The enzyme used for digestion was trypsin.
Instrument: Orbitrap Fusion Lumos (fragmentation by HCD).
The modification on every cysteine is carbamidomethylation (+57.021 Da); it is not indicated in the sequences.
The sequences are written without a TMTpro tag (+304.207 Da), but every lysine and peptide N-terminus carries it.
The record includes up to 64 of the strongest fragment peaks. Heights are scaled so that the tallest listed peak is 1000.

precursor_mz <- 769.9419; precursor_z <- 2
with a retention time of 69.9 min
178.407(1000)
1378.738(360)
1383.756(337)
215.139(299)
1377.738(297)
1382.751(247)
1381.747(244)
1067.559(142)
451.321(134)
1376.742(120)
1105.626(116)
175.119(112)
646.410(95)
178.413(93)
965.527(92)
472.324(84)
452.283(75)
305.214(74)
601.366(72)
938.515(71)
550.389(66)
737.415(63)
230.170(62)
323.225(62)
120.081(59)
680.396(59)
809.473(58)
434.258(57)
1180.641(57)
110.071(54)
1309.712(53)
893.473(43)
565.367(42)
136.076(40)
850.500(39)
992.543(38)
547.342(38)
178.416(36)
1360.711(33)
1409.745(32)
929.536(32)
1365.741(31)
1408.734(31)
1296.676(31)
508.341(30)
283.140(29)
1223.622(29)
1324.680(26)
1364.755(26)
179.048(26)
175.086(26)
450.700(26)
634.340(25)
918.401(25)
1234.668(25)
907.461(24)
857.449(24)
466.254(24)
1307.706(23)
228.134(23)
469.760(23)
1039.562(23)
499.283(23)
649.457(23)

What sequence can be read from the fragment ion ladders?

The precursor m/z of 769.9419 at charge 2+ translates to a neutral mass of 1537.869 Da.

y series read C-terminus first; origin at water plus a proton (19.018):
y1 175.119: +156.101 = R
y? 472.324: +297.205 = residues not identified by this step
y? 601.366: +129.042 = E
y? 893.473: +292.107 = possibly E + Y (order not shown)
y? 992.543: +99.070 = V
y? 1105.626: +113.083 = L/I
The gap from the last y ion to the whole peptide (MH+) is 433.25, which corresponds to E with the terminal +304.21

Stepping through the b ions from the N-terminus, beginning from a proton (1.007):
b1 434.258: +433.251 = E with the terminal +304.21
b2 547.342: +113.084 = L/I
b3 646.410: +99.068 = V
b4 809.473: +163.063 = Y
b5 938.515: +129.042 = E
b6 1067.559: +129.044 = E
b7 1180.641: +113.082 = L/I
b9 1364.755: +184.114 = possibly A + L/I (order not shown)
Step from the last b ion to MH+ less water: 156.11 = R

Partial sequence: ELVYEEL<gap 184.114>R. Read L as L or I.

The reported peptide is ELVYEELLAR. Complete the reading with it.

LA accounts for the 184.114 gap (calc. 184.121).
Peptide mass: 1537.868 Da (calculated).

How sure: 0.99
Interpreted peaks:
- y1 +R, 175.119
- y4 +LLA, 472.324
- y5 +E, 601.366
- y7 +YE, 893.473
- y8 +V, 992.543
- y9 +L, 1105.626
- b1 +E, 434.258
- b2 +L, 547.342
- b3 +V, 646.410
- b4 +Y, 809.473
- b5 +E, 938.515
- b6 +E, 1067.559
- b7 +L, 1180.641
- b9 +LA, 1364.755
- a6, 1039.562
- immonium Y, 136.076
- whole tag, 305.214